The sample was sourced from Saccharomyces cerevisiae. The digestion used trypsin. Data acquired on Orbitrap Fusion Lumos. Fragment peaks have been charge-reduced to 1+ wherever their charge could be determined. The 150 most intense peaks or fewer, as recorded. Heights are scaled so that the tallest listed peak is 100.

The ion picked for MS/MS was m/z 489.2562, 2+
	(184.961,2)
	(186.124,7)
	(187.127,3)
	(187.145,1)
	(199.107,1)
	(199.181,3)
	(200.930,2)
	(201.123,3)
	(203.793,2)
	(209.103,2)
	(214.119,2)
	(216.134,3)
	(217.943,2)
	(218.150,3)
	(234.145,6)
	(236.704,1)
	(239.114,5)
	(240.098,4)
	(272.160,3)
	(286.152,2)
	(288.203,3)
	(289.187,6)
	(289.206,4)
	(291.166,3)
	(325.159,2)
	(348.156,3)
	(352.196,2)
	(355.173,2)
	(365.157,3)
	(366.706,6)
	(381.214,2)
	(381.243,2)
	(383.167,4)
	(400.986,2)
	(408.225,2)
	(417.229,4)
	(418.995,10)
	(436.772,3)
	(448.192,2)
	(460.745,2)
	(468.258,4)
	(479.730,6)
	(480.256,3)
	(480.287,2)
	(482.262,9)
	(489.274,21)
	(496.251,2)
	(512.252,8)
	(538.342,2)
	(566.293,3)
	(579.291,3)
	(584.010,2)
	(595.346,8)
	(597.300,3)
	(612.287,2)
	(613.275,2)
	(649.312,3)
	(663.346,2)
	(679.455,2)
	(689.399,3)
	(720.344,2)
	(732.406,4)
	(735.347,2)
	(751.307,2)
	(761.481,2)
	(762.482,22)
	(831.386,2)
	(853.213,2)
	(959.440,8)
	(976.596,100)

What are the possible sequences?
GSTHITFSK
Confidence in the match: confident

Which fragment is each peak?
[(482.262, "y4+"), (595.346, "y5+"), (234.145, "y2+"), (366.706, "y6++"), (417.229, "y7++"), (383.167, "b4+"), (732.406, "y6+"), (468.258, "a5+"), (597.300, "b6+"), (579.291, "b6-H2O+"), (365.157, "b4-H2O+"), (216.134, "y2-H2O+"), (480.256, "precursor-H2O++"), (408.225, "y7-H2O++"), (496.251, "b5+"), (381.214, "y3+"), (460.745, "y8++"), (355.173, "a4+")]

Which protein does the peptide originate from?
ATPase family gene 2 protein (AFG2, P32794), residues 220 to 228.

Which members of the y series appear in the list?
y2, y3, y4, y5, y6, y7 and y8.